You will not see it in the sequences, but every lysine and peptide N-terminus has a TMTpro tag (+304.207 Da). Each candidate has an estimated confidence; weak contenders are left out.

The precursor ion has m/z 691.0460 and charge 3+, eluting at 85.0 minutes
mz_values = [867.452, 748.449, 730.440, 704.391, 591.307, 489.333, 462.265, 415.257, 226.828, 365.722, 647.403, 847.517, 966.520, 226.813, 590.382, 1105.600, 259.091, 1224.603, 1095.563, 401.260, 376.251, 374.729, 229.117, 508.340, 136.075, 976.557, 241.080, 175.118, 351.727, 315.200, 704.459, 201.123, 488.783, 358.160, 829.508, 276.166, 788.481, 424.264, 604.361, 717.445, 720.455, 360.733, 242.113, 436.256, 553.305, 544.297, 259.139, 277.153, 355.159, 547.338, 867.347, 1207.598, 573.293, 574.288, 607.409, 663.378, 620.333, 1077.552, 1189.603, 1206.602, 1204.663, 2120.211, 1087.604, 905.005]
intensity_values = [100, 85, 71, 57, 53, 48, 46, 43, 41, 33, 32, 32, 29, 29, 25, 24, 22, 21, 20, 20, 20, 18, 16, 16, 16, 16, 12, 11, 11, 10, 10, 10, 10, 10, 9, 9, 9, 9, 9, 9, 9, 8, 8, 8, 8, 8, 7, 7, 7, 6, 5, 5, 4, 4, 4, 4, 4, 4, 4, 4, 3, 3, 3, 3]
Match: AITGTVEEVYLESVTR
P(correct): 99%
Other possibilities: nothing close
Modifications: only the fixed ones; Formula: C85[13C]7H152N20[15N]2O31; Theoretical neutral mass: 2070.1169 Da; Mass error: -0.4 ppm; Taxon: Bdellovibrio bacteriovorus; Neutral mass: 2070.116 Da; Order not fixed by the main ion series: S13-V14
Assignments: 175.118 y1, 276.166 y2, 462.265 y4, 591.307 y5, 704.391 y6, 867.452 y7, 966.520 y8, 1095.563 y9, 1224.603 y10, 376.251 b1, 489.333 b2, 590.382 b3, 647.403 b4, 748.449 b5, 847.517 b6, 976.557 b7, 1105.600 b8, 1204.663 b9, 259.139 y2-NH3, 573.293 y5-H2O, 1077.552 y9-H2O, 1206.602 y10-H2O, 730.440 b5-H2O, 829.508 b6-H2O, 720.455 a5, 201.123 TV internal, 229.117 VE internal, 241.080 EE-H2O internal, 259.091 EE internal, 277.153 YL internal, 358.160 VEE internal, 136.075 imm. Y, 1207.598 y10-H2O+i

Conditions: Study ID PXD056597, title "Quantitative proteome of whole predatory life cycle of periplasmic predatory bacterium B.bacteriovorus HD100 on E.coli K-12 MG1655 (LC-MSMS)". The sample was prepared from Bdellovibrio bacteriovorus HD100. Digestion enzyme: trypsin. Measurements were performed with Orbitrap Fusion Lumos as the instrument.